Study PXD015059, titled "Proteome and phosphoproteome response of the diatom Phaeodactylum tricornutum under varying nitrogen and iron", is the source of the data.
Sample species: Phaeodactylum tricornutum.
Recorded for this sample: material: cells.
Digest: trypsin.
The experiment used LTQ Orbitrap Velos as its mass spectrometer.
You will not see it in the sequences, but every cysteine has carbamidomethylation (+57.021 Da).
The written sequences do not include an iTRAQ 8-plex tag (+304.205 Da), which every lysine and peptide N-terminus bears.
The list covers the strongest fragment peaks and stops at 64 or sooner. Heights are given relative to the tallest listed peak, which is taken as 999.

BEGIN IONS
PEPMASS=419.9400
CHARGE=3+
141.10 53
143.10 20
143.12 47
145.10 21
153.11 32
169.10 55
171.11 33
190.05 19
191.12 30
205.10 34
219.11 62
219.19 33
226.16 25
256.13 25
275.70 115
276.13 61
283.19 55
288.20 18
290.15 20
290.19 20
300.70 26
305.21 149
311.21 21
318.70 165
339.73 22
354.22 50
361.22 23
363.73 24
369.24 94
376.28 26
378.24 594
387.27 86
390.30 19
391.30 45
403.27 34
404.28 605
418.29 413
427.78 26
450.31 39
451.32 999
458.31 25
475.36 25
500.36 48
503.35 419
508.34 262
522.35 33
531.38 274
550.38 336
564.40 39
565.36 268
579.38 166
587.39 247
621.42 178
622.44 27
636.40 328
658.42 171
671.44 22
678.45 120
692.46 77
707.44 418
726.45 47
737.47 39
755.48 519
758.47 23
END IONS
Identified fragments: 288.20: y2, 387.27: y3, 500.36: y4, 587.39: y5, 658.42: y6, 755.48: y7, 378.24: y7 2+, 427.78: y8 2+, 404.28: b1, 503.35: b2, 671.44: b4, 758.47: b5, 737.47: y7-H2O, 369.24: y7-H2O 2+, 376.28: a1, 475.36: a2, 256.13: internal PAS
Hits:
1. VVPASIVLR | 0.90
Molecular formula: C51[13C]7H104N15[15N]O14
Monoisotopic mass: 1256.8123 Da
Precursor error: -11.2 ppm
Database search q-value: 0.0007
Species: Phaeodactylum tricornutum
Precursor neutral mass: 1256.798 Da
Order taken from the database: L8-R9